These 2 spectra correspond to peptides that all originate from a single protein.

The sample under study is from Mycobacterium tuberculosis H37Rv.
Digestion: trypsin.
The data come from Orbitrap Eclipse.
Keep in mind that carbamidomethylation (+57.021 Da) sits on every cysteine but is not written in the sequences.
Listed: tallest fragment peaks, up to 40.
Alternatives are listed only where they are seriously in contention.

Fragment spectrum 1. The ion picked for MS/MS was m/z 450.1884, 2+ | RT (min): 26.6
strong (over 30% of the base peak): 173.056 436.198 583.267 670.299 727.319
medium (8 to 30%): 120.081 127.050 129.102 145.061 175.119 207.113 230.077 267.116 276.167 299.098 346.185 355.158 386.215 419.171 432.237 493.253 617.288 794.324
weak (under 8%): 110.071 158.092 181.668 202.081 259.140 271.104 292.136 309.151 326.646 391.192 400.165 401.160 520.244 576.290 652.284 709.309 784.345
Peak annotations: 436.20 -> y3 | 583.27 -> y4 | 727.32 -> y6 | 670.30 -> y5 | 173.06 -> b2 | 175.12 -> y1 | 145.06 -> a2 | 276.17 -> y2 | 120.08 -> imm F | 230.08 -> b3 | 355.16 -> y6-H2O^2+ | 419.17 -> y3-NH3 | 299.10 -> b4-H2O | 784.35 -> y7 | 326.65 -> y5-H2O^2+ | 709.31 -> y6-H2O | 292.14 -> y4^2+ | 259.14 -> y2-NH3 | 158.09 -> y1-NH3 | 652.28 -> y5-H2O | 202.08 -> a3
Peptide: DGGSFCTR
Certainty: 0.99
Alternatives: n/a

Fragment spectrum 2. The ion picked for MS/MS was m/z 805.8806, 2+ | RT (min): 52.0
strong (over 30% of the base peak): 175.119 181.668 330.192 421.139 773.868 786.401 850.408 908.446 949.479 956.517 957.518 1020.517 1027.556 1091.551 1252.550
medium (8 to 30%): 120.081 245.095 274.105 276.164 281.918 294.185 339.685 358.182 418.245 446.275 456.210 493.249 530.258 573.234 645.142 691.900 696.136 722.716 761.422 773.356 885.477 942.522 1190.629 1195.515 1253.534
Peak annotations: 1091.55 -> y10 | 1020.52 -> y9 | 421.14 -> b4 | 1027.56 -> y10-CH4SO | 175.12 -> y1 | 850.41 -> y7 | 949.48 -> y8 | 956.52 -> y9-CH4SO | 885.48 -> y8-CH4SO | 446.28 -> y4 | 1190.63 -> y11 | 276.16 -> y2 | 456.21 -> b5-CH4SO | 274.11 -> b3 | 573.23 -> b6-H2O
Peptide: SGEM[+15.9949]VAAVM[+15.9949]QEGLTR
Certainty: 0.99
Alternatives: n/a

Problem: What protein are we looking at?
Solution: Probable acyl-CoA thioesterase II TesB2 (TEII) (tesB2, I6X4S7).

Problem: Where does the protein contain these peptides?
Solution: DGGSFCTR (81-88), SGEMVAAVMQEGLTR (257-271).

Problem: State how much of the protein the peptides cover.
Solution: Of 281 residues, they cover 23 (8%).